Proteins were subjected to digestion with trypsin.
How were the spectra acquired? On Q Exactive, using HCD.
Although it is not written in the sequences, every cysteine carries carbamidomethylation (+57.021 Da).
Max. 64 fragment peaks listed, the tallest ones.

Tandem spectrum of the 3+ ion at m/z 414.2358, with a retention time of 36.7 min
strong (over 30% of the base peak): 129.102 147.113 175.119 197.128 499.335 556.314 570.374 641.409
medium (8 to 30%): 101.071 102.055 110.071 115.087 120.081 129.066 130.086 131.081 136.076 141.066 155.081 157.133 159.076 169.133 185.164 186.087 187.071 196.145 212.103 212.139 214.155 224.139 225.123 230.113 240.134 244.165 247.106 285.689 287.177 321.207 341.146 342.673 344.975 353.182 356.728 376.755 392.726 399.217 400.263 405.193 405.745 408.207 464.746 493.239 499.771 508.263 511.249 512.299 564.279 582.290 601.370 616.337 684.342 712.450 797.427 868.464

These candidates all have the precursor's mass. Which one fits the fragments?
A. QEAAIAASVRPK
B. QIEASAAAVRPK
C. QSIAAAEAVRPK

B, QIEASAAAVRPK. Matched b and y ions by option: 4 for A, 10 for B and 6 for C.

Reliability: highly likely, 90%
Fragment annotation: {"129.102": "y1-H2O", "570.374": "y5", "641.409": "y6", "147.113": "y1", "499.335": "y4", "130.086": "y1-NH3", "214.155": "a2", "321.207": "y6 2+", "102.055": "imm(E)", "582.290": "b6-H2O", "244.165": "y2", "230.113": "internal ASA", "101.071": "a1", "712.450": "y7", "212.103": "internal ASA-H2O", "285.689": "y5 2+", "400.263": "y3", "511.249": "b5-H2O", "225.123": "b2-NH3", "353.182": "b3-H2O", "224.139": "b2-H2O", "356.728": "y7 2+"}